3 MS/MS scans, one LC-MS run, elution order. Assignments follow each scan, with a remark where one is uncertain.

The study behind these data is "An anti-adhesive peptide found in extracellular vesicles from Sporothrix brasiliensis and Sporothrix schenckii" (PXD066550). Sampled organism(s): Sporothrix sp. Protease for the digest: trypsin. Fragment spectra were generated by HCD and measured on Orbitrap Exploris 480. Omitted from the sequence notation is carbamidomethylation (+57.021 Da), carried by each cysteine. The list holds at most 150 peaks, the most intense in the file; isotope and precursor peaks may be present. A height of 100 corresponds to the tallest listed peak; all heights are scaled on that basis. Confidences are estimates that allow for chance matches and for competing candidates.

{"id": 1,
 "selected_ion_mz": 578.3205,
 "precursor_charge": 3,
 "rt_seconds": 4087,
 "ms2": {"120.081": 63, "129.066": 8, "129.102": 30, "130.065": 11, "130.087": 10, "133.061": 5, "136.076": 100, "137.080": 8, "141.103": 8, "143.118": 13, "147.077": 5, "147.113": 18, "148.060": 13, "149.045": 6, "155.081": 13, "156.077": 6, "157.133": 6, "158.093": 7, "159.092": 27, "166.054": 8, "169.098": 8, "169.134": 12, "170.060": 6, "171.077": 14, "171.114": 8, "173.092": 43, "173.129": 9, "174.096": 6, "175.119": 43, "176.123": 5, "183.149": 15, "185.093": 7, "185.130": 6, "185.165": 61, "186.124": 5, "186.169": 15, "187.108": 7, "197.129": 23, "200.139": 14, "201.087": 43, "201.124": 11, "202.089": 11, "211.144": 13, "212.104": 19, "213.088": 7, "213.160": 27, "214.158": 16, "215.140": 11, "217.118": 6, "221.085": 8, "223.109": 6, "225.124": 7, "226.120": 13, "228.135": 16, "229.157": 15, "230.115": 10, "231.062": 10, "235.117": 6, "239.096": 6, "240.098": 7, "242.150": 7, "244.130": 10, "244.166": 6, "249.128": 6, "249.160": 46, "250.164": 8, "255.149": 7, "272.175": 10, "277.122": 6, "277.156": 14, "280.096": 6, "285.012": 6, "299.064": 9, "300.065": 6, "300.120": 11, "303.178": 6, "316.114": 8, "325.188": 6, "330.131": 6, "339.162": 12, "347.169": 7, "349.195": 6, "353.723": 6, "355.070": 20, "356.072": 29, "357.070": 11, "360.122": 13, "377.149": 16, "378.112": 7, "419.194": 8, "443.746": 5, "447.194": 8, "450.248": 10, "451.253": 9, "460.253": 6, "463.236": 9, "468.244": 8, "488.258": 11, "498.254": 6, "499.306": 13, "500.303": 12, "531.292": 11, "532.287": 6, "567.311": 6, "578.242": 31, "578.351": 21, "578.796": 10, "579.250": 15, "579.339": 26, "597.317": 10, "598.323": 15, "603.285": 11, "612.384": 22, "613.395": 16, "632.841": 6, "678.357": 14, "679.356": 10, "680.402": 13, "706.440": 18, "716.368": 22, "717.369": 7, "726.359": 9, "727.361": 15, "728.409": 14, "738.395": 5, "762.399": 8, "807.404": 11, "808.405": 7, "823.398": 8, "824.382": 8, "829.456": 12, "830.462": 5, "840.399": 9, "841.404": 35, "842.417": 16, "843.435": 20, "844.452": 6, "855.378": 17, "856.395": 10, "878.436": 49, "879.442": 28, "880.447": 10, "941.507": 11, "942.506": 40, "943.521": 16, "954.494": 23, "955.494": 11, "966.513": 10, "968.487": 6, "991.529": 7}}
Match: QINLIGQHILN(+0.98)QGGAR, probability 75%
Observed mass: 1731.940 Da
What each peak is: 158.093 = y1-17; 175.119 = y1; 176.123 = y1 iso1; 214.158 = a2; 225.124 = b2-17; 242.150 = b2; 303.178 = y3; 339.162 = b3-17; 443.746 = b8-18^2+; 488.258 = y5; 603.285 = y6; 632.841 = y12^2+; 716.368 = y7; 717.369 = y7 iso1; 829.456 = y8; 830.462 = y8 iso1; 966.513 = y9

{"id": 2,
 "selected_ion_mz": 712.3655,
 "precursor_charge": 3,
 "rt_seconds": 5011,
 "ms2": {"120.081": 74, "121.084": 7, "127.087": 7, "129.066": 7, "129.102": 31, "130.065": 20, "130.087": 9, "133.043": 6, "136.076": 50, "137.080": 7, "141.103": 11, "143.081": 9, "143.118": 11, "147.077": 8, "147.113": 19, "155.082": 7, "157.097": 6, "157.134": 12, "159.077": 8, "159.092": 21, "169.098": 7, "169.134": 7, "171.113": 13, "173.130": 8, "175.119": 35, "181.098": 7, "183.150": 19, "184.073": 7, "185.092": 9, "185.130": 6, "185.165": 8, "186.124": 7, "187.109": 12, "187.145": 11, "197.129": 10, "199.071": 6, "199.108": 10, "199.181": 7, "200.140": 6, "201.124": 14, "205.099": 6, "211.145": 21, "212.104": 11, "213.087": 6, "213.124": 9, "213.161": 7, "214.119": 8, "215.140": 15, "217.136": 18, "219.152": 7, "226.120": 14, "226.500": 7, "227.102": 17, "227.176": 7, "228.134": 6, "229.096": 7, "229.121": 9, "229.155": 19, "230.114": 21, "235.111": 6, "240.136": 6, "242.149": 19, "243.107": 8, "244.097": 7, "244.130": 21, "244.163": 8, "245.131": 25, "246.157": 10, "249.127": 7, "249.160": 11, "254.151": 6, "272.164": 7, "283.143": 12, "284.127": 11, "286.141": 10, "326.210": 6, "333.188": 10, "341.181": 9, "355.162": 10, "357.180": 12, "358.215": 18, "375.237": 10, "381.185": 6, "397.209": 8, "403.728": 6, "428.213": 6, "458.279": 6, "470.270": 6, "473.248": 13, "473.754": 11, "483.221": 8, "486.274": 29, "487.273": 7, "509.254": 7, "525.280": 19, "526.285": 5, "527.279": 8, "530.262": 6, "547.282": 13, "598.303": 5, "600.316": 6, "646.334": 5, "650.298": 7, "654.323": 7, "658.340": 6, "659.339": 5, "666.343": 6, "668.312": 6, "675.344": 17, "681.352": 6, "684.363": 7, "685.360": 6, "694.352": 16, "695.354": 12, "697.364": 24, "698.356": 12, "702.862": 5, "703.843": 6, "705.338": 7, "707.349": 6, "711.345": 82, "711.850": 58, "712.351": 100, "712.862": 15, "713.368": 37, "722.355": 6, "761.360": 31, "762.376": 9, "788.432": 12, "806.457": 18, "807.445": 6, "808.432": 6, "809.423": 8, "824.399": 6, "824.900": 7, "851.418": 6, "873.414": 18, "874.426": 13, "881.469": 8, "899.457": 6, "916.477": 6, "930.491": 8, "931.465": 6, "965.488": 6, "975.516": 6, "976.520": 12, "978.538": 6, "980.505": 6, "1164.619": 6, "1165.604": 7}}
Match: FPDMTLPAPWTAPLAPGSHK at M+1, probability 35%
Observed mass: 2134.075 Da (M+1 peak)
What each peak is: 120.081 = imm(F); 121.084 = imm(F) iso1; 129.102 = y1-18; 130.087 = y1-17; 147.113 = y1; 159.092 = imm(W); 217.136 = a2; 245.131 = b2; 403.728 = y8^2+; 525.280 = y5; 526.285 = y5 iso1; 658.340 = y13-17^2+; 705.338 = b6; 788.432 = y8-18; 806.457 = y8; 873.414 = b8; 978.538 = y10; 1164.619 = y11

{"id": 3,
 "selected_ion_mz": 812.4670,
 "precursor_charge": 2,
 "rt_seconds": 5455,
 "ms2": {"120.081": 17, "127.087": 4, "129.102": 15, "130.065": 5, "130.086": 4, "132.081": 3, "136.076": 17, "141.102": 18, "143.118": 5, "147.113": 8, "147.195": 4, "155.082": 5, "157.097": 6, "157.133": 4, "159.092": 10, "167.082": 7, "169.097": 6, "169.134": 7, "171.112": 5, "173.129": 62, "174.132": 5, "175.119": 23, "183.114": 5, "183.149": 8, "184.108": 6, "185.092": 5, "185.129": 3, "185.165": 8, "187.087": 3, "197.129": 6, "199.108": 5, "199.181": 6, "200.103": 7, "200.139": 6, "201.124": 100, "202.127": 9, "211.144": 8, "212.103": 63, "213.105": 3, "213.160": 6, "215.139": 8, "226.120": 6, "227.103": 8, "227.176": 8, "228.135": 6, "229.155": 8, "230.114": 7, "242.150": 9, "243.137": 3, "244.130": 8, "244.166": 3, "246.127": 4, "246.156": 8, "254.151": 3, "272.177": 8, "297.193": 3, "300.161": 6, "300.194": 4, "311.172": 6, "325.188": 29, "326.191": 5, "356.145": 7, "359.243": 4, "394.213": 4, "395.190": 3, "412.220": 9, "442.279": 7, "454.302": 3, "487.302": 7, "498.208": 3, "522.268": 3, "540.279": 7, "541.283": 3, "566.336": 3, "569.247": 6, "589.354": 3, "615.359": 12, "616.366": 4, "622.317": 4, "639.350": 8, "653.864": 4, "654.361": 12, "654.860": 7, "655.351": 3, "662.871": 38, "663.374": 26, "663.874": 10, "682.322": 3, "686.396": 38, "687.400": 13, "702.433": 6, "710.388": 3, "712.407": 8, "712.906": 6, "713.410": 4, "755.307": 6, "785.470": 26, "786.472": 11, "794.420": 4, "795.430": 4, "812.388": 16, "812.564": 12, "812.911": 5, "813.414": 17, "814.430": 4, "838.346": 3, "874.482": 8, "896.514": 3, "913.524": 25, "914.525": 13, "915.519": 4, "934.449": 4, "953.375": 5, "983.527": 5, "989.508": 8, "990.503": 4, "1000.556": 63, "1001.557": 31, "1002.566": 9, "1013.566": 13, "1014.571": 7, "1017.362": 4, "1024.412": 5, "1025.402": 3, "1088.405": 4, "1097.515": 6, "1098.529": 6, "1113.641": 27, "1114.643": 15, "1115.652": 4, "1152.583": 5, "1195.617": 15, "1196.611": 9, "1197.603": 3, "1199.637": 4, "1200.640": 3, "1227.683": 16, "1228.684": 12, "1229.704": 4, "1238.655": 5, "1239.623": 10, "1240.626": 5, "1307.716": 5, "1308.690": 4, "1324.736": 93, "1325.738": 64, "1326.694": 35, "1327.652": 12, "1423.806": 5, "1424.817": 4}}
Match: TVVPNLSQVAQQLAR, probability 99%
Observed mass: 1622.919 Da
Residues whose order the peaks leave open: T1-V2
What each peak is: 143.118 = int VA-28; 157.133 = int LA-28; 169.134 = int VP-28; 171.112 = int VA; 173.129 = a2; 174.132 = a2 iso1; 175.119 = y1; 183.114 = b2-18; 184.108 = int PN-28; 185.129 = int LA; 197.129 = int VP; 200.103 = int AQ; 200.139 = int NL-28; 201.124 = b2; 202.127 = b2 iso1; 212.103 = int PN; 213.105 = int PN iso1; 228.135 = int NL; 242.150 = int QL; 246.156 = y2; 300.194 = b3; 311.172 = int VPN; 325.188 = int PNL; 326.191 = int PNL iso1; 359.243 = y3; 412.220 = int PNLS; 487.302 = y4; 540.279 = int PNLSQ; 541.283 = int PNLSQ iso1; 615.359 = y5; 616.366 = y5 iso1; 639.350 = int PNLSQV; 653.864 = y12-18^2+; 654.361 = y12-17^2+; 654.860 = y12-17^2+ iso1; 662.871 = y12^2+; 663.374 = y12^2+ iso1; 663.874 = y12^2+ iso2; 686.396 = y6; 687.400 = y6 iso1; 712.407 = y13^2+; 712.906 = y13^2+ iso1; 713.410 = y13^2+ iso2; 785.470 = y7; 786.472 = y7 iso1; 913.524 = y8; 914.525 = y8 iso1; 983.527 = y9-17; 1000.556 = y9; 1001.557 = y9 iso1; 1002.566 = y9 iso2; 1113.641 = y10; 1114.643 = y10 iso1; 1115.652 = y10 iso2; 1227.683 = y11; 1228.684 = y11 iso1; 1307.716 = y12-17; 1324.736 = y12; 1325.738 = y12 iso1; 1423.806 = y13; 1424.817 = y13 iso1